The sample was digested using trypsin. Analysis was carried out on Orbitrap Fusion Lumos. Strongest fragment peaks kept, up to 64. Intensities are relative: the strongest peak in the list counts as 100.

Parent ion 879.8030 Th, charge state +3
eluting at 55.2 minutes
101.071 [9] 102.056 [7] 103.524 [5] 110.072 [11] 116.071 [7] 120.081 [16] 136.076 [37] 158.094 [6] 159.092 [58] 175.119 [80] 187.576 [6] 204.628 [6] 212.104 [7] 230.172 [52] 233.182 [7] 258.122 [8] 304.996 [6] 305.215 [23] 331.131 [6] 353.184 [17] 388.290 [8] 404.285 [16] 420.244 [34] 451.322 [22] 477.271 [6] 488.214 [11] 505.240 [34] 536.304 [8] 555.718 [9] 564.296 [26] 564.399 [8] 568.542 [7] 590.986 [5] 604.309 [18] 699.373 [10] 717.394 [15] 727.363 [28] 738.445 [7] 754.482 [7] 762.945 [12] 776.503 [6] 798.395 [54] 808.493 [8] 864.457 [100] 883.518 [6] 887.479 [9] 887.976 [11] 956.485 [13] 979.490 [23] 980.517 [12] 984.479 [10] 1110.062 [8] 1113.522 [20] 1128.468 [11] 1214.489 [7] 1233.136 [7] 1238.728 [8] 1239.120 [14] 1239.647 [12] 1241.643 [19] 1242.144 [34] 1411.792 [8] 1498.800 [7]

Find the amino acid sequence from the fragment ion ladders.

For the precursor at m/z 879.8030 in charge state 3+, the neutral mass is 2636.387 Da.

In the y series, reading runs from the C-terminus and begins at water plus a proton (19.018):
y1 175.119: +156.101 = R
y ion 505.240: +330.121 = residues not identified by this step
y ion 604.309: +99.069 = V
y ion 717.394: +113.085 = L/I
y ion 864.457: +147.063 = F
y ion 979.490: +115.033 = D
y ion 1411.792: +432.302 = K(+304.21)
Intact peptide (MH+) less the final y ion: 1225.60 = residues not identified by this step

b ladder, read from the N-terminal end, beginning with a proton (1.007):
b1 420.244: +419.237 = D with the terminal +304.21
b2 477.271: +57.027 = G
b3 564.296: +87.025 = S
b4 727.363: +163.067 = Y
b5 798.395: +71.032 = A
b6 984.479: +186.084 = W
b7 1113.522: +129.043 = E

The complement of y 1411.792 lies 113.09 from b 1113.522: L/I

From these steps alone: [TMTpro]-DGSYAWELK[TMTpro]DFLV[330.121 Da]R. L = Leu or Ile.

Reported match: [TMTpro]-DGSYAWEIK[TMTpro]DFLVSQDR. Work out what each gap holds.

The gap of 330.121 is SQD, calculated 330.118.
The whole peptide comes to 2636.373 Da, against 2636.387 measured.

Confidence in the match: 0.99
Fragment ions: 101.071 Imm-Q | 102.056 Imm-E | 120.081 Imm-F | 136.076 Imm-Y | 158.094 y1-17 | 159.092 Imm-W | 175.119 y1 | 305.215 cleaved tag | 420.244 b1 | 477.271 b2 | 488.214 y4-17 | 505.240 y4 | 536.304 a3 | 564.296 b3 | 604.309 y5 | 717.394 y6 | 727.363 b4 | 762.945 y10^2 | 798.395 b5 | 808.493 int(IK[TMTpro]DF) | 864.457 y7 | 887.479 b10^2 | 887.976 b10^2 isotope | 956.485 a6 | 979.490 y8 | 984.479 b6 | 1113.522 b7 | 1411.792 y9